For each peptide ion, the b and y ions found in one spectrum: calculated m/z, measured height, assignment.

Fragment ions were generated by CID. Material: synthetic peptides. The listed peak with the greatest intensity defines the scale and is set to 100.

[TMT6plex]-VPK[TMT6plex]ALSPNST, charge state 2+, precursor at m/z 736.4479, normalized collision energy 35
> (329.239 : 50) = b1
> (418.193 : 17) = y4
> (484.339 : 32) = b5++
> (505.225 : 10) = y5
> (523.806 : 2) = y8++
> (527.855 : 66) = b6++
> (572.332 : 13) = y9++
> (576.381 : 2) = b7++
> (618.309 : 3) = y6
> (633.403 : 43) = b8++
> (676.919 : 56) = b9++
> (689.346 : 7) = y7
> (783.549 : 4) = b3
> (854.586 : 7) = b4
> (967.670 : 18) = b5
> (1046.604 : 2) = y8
> (1054.703 : 33) = b6
> (1143.657 : 100) = y9

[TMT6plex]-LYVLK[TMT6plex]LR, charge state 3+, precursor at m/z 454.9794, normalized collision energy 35
> (175.119 : 22) = y1
> (288.203 : 2) = y2
> (343.254 : 11) = b1
> (379.776 : 4) = y4++
> (429.310 : 6) = y5++
> (506.318 : 16) = b2
> (510.842 : 27) = y6++
> (538.368 : 100) = b5++
> (594.910 : 92) = b6++
> (605.386 : 96) = b3
> (645.461 : 2) = y3
> (718.470 : 5) = b4
> (758.545 : 1) = y4
> (1020.677 : 1) = y6

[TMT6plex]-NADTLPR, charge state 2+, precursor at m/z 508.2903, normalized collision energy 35
> (175.119 : 5) = y1
> (272.172 : 5) = y2
> (344.213 : 3) = b1
> (385.256 : 2) = y3
> (415.250 : 3) = b2
> (486.303 : 100) = y4
> (530.277 : 82) = b3
> (601.330 : 2) = y5
> (631.325 : 7) = b4
> (672.367 : 4) = y6
> (744.409 : 18) = b5
> (841.462 : 4) = b6

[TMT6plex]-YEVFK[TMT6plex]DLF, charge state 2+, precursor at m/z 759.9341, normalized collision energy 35
> (393.234 : 6) = b1
> (394.197 : 2) = y3
> (522.276 : 12) = b2
> (563.821 : 8) = y7++
> (620.853 : 83) = b6++
> (621.345 : 100) = b3
> (677.395 : 52) = b7++
> (768.413 : 2) = b4
> (898.524 : 8) = y5
> (997.592 : 9) = y6
> (1125.671 : 2) = b5
> (1126.635 : 9) = y7

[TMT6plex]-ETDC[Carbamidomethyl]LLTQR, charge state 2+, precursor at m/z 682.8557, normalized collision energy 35
> (303.178 : 2) = y2
> (359.213 : 13) = b1
> (404.225 : 5) = y3
> (460.260 : 5) = b2
> (503.753 : 3) = y8++
> (517.309 : 5) = y4
> (575.287 : 100) = b3
> (630.393 : 6) = y5
> (735.318 : 18) = b4
> (790.424 : 100) = y6
> (848.402 : 32) = b5
> (905.451 : 9) = y7
> (961.486 : 33) = b6
> (1006.499 : 22) = y8
> (1062.534 : 9) = b7
> (1190.592 : 10) = b8

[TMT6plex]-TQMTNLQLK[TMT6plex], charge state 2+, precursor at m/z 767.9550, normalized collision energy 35
> (331.218 : 23) = b1
> (376.276 : 86) = y1
> (459.276 : 46) = b2
> (489.360 : 60) = y2
> (590.317 : 35) = b3
> (617.418 : 54) = y3
> (691.365 : 34) = b4
> (730.502 : 31) = y4
> (805.408 : 64) = b5
> (844.545 : 42) = y5
> (918.492 : 60) = b6
> (945.593 : 75) = y6
> (1046.550 : 100) = b7
> (1076.634 : 59) = y7
> (1159.634 : 71) = b8
> (1204.692 : 59) = y8

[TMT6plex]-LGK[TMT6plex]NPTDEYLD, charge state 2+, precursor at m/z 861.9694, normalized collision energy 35
> (343.254 : 3) = b1
> (484.818 : 3) = b5++
> (535.342 : 6) = b6++
> (592.856 : 100) = b7++
> (657.377 : 45) = b8++
> (738.909 : 98) = b9++
> (757.534 : 6) = b3
> (795.451 : 75) = b10++
> (852.362 : 8) = y7
> (871.577 : 9) = b4
> (1184.704 : 3) = b7
> (1313.747 : 2) = b8
> (1323.663 : 1) = y9
> (1380.684 : 4) = y10
> (1476.810 : 1) = b9

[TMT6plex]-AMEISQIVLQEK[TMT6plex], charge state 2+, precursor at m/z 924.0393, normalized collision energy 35
> (301.207 : 19) = b1
> (376.276 : 26) = y1
> (432.248 : 22) = b2
> (505.318 : 26) = y2
> (543.840 : 7) = y7++
> (561.290 : 81) = b3
> (633.377 : 44) = y3
> (643.898 : 7) = y9++
> (674.374 : 44) = b4
> (746.461 : 74) = y4
> (761.406 : 26) = b5
> (773.939 : 30) = y11++
> (845.529 : 100) = y5
> (889.465 : 59) = b6
> (958.613 : 33) = y6
> (1002.549 : 67) = b7
> (1086.672 : 19) = y7
> (1101.618 : 70) = b8
> (1173.704 : 67) = y8
> (1214.702 : 30) = b9
> (1286.788 : 33) = y9
> (1342.760 : 15) = b10
> (1415.831 : 11) = y10
> (1471.803 : 15) = b11
> (1546.871 : 19) = y11